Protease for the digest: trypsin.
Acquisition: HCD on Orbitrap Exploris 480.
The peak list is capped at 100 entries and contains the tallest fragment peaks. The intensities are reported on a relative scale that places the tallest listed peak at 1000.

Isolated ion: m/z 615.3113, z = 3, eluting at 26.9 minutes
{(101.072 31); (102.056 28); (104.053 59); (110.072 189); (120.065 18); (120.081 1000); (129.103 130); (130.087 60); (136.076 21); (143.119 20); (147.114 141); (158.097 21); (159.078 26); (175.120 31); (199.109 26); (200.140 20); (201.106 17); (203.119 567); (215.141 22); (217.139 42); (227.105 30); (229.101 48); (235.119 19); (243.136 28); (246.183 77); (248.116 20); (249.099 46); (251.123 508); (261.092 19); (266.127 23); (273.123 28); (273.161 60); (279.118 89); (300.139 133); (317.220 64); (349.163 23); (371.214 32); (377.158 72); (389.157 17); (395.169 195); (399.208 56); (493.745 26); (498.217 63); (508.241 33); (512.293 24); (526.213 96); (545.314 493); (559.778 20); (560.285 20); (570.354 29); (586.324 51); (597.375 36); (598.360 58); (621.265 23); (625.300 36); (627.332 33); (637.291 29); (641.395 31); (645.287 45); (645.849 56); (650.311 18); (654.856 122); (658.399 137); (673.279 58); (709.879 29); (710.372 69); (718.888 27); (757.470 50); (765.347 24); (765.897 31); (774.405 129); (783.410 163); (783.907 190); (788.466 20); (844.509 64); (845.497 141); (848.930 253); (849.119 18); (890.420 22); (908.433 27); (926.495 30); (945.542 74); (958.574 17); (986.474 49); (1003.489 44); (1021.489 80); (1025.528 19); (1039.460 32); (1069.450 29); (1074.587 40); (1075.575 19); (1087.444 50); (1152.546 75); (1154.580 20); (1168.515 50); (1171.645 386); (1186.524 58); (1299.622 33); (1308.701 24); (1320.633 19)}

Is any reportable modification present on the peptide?
Negative.

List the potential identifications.
FMEQHPETSVLPMAVK 99%

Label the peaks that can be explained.
Imm-Q 101.072 | Imm-E 102.056 | Imm-M 104.053 | Imm-H 110.072 | Imm-F 120.081 | y1-H2O 129.103 | y1-NH3 130.087 | y1 147.114 | int(PE-CO) 199.109 | int(PM-CO) 201.106 | int(PE) 227.105 | int(PM) 229.101 | int(HP) 235.119 | y2 246.183 | a2 251.123 | int(ME) 261.092 | int(QH) 266.127 | y5++ 273.161 | b2 279.118 | int(PMA) 300.139 | y3 317.220 | b6-NH3++ 377.158 | int(EQH) 395.169 | int(PMAV) 399.208 | int(MEQH) 526.213 | y5 545.314 | y11++ 586.324 | a5 645.287 | y12-H2O++ 645.849 | b11++ 650.311 | y12++ 654.856 | y6 658.399 | b5 673.279 | y13-H2O++ 709.879 | y13-NH3++ 710.372 | y13++ 718.888 | y7 757.470 | y14-H2O++ 774.405 | y14++ 783.410 | y14++ iso1 783.907 | y8 844.509 | y15++ 848.930 | y9 945.542 | b9-H2O 1069.450 | y10 1074.587 | b9 1087.444 | b10-H2O 1168.515 | y11 1171.645 | b10 1186.524 | b11 1299.622 | y12 1308.701
Probable second peptide in the scan: SANIGFAGPGVIK (2+), giving b2 159.078 | b3 273.123 | y8 788.466 | y9 845.497 | y10 958.574